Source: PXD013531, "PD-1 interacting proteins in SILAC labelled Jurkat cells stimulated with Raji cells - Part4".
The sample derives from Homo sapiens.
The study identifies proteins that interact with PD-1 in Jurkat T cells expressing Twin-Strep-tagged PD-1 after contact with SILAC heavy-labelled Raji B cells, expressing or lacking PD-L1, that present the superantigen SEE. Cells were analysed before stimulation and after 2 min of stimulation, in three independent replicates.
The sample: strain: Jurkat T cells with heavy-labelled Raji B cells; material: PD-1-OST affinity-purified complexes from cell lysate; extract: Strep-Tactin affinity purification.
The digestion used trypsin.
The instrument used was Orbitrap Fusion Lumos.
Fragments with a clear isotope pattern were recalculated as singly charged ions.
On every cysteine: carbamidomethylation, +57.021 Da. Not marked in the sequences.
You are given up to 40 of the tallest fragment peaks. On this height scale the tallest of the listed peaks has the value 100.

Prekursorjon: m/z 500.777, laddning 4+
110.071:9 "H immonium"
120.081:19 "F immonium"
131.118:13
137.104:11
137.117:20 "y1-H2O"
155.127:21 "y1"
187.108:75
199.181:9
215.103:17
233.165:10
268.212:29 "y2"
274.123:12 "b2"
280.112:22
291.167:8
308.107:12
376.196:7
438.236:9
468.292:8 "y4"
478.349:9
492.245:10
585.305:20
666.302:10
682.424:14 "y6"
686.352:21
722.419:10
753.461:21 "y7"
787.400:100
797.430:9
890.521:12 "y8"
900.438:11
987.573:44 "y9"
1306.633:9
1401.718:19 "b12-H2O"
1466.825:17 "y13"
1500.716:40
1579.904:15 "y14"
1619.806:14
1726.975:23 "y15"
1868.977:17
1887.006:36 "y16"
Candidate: LCFLDK(+8.01)VEPHATIAEIK(+8.01)
Assignment confidence: confident
Calculated monoisotopic mass: 1999.0783 Da | Bonds covered: 11 of 16 | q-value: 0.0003 | Protein match: Very-long-chain enoyl-CoA reductase (TECR, Q9NZ01) | Position in protein: 17-33 | Organism: Homo sapiens | Measured neutral mass: 1999.079 Da